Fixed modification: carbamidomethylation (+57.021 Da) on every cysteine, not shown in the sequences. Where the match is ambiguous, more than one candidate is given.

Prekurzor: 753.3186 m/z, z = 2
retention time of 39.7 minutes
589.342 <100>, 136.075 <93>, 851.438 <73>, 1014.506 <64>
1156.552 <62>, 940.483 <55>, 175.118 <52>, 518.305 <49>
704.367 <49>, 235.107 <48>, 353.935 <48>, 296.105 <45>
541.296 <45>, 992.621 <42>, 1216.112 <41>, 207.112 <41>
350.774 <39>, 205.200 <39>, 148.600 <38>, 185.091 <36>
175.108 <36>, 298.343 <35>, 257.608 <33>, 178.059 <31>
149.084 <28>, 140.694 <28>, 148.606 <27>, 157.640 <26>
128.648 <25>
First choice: DTDCYFDAPVFR
Confidence in the match: confident, 99%
Next best: none
PTMs: only the fixed ones | Molecular formula: C67H92N16O22S | Error: -4.4 ppm | Matched intensity: 36% | Backbone bonds with an ion: 6 of 11 | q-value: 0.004 | Protein match: SprB (sprB, A1E5U5) | Organism: Flavobacterium johnsoniae | Precursor neutral mass: 1504.623 Da | Order not shown by the fragments: D1-C4, P9-F11
Identified fragments: 136.075 [Imm-Y] | 175.118 [y1] | 518.305 [y4] | 589.342 [y5] | 704.367 [y6] | 851.438 [y7] | 1014.506 [y8]

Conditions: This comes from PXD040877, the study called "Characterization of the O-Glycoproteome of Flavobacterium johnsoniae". Material from Flavobacterium johnsoniae UW101 was analysed. Experimental condition: strain: UW101; material: soluble fraction; extract: SDS-PAGE gel bands, trypsin digest. The protease here was trypsin. MS instrument: Orbitrap Fusion Lumos.